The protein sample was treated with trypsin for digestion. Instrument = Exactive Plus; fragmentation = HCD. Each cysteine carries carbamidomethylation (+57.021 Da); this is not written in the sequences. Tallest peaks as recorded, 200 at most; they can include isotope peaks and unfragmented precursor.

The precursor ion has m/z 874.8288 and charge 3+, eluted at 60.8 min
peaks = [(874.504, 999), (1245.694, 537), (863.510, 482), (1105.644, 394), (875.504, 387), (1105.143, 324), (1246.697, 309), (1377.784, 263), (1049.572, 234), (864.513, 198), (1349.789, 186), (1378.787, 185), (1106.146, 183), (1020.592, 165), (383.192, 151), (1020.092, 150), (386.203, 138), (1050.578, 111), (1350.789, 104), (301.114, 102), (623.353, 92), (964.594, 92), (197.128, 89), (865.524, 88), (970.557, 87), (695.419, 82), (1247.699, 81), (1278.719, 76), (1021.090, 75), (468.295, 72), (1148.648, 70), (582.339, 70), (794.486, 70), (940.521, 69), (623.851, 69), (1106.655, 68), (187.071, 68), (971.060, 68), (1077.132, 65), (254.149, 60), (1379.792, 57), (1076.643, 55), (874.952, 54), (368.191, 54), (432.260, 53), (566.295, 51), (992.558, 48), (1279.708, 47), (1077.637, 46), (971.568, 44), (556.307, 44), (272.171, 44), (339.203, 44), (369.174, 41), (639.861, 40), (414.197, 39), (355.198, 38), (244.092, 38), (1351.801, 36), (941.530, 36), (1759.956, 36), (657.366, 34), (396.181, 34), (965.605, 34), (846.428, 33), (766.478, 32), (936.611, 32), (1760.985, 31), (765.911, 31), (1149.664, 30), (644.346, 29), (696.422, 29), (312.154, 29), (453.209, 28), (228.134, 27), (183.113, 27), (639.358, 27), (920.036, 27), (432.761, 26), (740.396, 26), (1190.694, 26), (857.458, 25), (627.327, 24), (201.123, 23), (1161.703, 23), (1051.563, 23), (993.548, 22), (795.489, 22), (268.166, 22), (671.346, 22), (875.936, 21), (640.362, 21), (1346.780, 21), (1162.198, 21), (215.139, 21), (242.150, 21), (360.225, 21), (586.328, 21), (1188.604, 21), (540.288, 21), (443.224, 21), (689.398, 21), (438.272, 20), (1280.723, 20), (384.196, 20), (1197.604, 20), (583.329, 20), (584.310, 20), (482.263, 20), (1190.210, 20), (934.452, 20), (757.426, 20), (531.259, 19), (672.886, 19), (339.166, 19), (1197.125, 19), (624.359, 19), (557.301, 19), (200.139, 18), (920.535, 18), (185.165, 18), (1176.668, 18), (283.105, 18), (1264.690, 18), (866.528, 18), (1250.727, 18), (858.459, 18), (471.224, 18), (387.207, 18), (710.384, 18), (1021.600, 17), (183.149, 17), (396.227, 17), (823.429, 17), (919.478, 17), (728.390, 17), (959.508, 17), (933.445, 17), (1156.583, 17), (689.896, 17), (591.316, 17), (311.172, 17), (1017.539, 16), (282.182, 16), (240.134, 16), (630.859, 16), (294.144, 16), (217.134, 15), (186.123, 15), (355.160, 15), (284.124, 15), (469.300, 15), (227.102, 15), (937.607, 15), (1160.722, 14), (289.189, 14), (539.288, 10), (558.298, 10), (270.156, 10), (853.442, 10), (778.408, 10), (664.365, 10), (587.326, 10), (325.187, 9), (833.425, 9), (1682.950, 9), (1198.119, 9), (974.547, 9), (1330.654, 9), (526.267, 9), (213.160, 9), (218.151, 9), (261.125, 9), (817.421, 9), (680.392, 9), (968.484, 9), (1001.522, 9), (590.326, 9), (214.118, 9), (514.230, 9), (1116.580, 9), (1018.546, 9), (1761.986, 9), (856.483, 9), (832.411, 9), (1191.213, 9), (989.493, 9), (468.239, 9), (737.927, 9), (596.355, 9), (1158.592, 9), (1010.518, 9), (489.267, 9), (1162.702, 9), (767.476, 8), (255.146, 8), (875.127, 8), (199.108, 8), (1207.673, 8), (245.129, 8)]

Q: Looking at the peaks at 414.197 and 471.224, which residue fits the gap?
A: Difference 57.027, in line with glycine (G) (residue mass 57.021).

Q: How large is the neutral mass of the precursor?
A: The calculation (m/z − 1.00728) × 3 returns 2621.465 Da.

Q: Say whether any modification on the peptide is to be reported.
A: No.

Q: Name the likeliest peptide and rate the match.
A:
1) GGEGIGIVTRPGLAVPVGEPAINPVPR, very strong, 99%

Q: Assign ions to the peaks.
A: 183.113 internal VT-H2O; 185.165 internal IV-CO; 186.123 y_3^2; 187.071 internal GE; 197.128 internal VP; 199.108 internal EP-CO; 200.139 internal IN-CO; 201.123 internal VT; 213.160 internal IV; 227.102 internal EP; 228.134 internal IN; 242.150 internal GLA; 244.092 b_3; 254.149 internal PVG; 255.146 y_2-NH3; 268.166 internal PGL; 272.171 y_2; 282.182 internal PAI; 283.105 b_4-H2O; 284.124 internal GEP; 301.114 b_4; 311.172 internal NPV; 325.187 internal INP; 339.203 internal PGLA; 355.160 internal GEPA; 383.192 internal PVGE; 384.196 internal PVGE iso1; 386.203 a_5; 387.207 a_5 iso1; 396.181 b_5-H2O; 396.227 internal PAIN; 414.197 b_5; 432.260 y_8^2; 432.761 y_8^2 iso1; 438.272 internal PGLAV; 443.224 a_6; 453.209 b_6-H2O; 468.295 y_4; 469.300 y_4 iso1; 471.224 b_6; 539.288 b_12-NH3^2; 556.307 a_7; 566.295 b_7-H2O; 582.339 y_5; 584.310 b_7; 623.353 y_12^2; 623.851 y_12^2 iso1; 630.859 b_14-H2O^2; 639.861 b_14^2; 640.362 b_14^2 iso1; 664.365 y_13-NH3^2; 672.886 y_13^2; 680.392 b_15-H2O^2; 689.398 b_15^2; 689.896 b_15^2 iso1; 695.419 y_6; 696.422 y_6 iso1; 737.927 b_16^2; 863.510 y_8; 864.513 y_8 iso1; 920.036 y_18^2; 920.535 y_18^2 iso1; 940.521 b_10; 941.530 b_10 iso1; 970.557 y_19^2; 971.060 y_19^2 iso1; 971.568 y_19^2 iso2; 974.547 y_9-H2O; 992.558 y_9; 1020.092 y_20^2; 1020.592 y_20^2 iso1; 1021.090 y_20^2 iso2; 1021.600 y_20^2 iso3; 1049.572 y_10; 1050.578 y_10 iso1; 1076.643 y_21^2; 1105.143 y_22^2; 1105.644 y_22^2 iso1; 1106.146 y_22^2 iso2; 1106.655 y_22^2 iso3; 1148.648 y_11; 1161.703 y_23^2; 1162.198 y_23^2 iso1; 1162.702 y_23^2 iso2; 1190.210 y_24^2; 1207.673 b_13; 1245.694 y_12; 1246.697 y_12 iso1; 1247.699 y_12 iso2; 1250.727 a_14; 1278.719 b_14; 1349.789 a_15; 1350.789 a_15 iso1; 1351.801 a_15 iso2; 1377.784 b_15; 1378.787 b_15 iso1; 1379.792 b_15 iso2; 1682.950 y_17; 1759.956 b_19

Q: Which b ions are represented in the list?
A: b3, b4, b5, b6, b7, b10, b13, b14, b15, b16 and b19.

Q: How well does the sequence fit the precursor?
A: With a calculated m/z of 874.8290, the error comes to -0.3 ppm.